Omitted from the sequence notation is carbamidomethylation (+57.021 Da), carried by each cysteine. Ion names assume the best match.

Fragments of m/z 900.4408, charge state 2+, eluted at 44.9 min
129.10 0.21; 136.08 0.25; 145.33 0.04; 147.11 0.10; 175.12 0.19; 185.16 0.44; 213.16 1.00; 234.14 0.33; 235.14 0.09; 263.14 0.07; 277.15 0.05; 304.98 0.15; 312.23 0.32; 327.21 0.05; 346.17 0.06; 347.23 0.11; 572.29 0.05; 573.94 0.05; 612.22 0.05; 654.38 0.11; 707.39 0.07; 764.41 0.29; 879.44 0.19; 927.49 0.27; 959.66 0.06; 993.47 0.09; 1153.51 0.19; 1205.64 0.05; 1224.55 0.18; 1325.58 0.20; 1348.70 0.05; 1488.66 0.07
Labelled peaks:
147.11  y1+ +K
234.14  y2+ +S
347.23  y3+ +I
707.39  y7+
764.41  y8+ +G
879.44  y9+ +N[Deamidated]
993.47  y10+ +N
1153.51  y11+ +C
1224.55  y12+ +A
1325.58  y13+ +T
1488.66  y14+ +Y
213.16  b2+ +IV
312.23  b3+ +V
129.10  y1-H2O+
185.16  a2+
235.14  int VY-CO
263.14  int VY
136.08  imm(Y)
Putative peptide: IVVYTACNN[Deamidated]GSSSVISK
Chance of being right: 0.98
Alternative assignments: n/a
Modified residues: deamidation on N9
Monoisotopic mass: 1798.8771 Da
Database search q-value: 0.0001
Measured neutral mass: 1798.867 Da
Residues the ladder does not order: I1-V2, S11-V14

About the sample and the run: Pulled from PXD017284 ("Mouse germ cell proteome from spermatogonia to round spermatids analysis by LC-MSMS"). This sample is of Mus musculus origin. The sample: material: male germ cells; fraction: fraction 3. The sample was digested using trypsin. The spectra come from Q Exactive HF, and fragmentation was by HCD.